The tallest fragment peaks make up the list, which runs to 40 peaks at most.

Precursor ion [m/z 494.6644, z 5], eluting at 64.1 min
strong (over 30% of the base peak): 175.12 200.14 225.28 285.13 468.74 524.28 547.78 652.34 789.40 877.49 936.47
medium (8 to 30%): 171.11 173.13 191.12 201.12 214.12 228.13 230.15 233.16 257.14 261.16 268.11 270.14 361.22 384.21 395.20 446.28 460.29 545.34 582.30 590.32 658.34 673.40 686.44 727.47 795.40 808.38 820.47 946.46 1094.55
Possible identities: {"[Carbamidomethyl]-TKLEEHLEGIVNIFHQYSVR": 0.50, "TKLEE[Carbamidomethyl]HLEGIVNIFHQYSVR": 0.05, "TKLE[Carbamidomethyl]EHLEGIVNIFHQYSVR": 0.05}
Too few site-determining ions to place the modification firmly.
Neutral mass: 2468.286 Da
Explained peaks, taking the likeliest candidate:
175.12 → y1
361.22 → y3
524.28 → y4
652.34 → y5
789.40 → y6
395.20 → y6²⁺
936.47 → y7
468.74 → y7²⁺
582.30 → y9²⁺
658.34 → b5
795.40 → b6
1094.55 → b9
547.78 → b9²⁺
270.14 → b2-NH3
171.11 → int GI
200.14 → int NI-CO
214.12 → int VN
228.13 → int NI
233.16 → int IF-CO
257.14 → int FH-CO
261.16 → int IF
285.13 → int FH

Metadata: Sampled organism(s): Homo sapiens. Experimental condition: material: Achilles tendon biopsy; clinical group: acute Achilles tendon rupture; method: C18 nanoLC, Q Exactive HF, data-dependent HCD. The peptides come from proteins digested with trypsin. Fragmentation technique: HCD.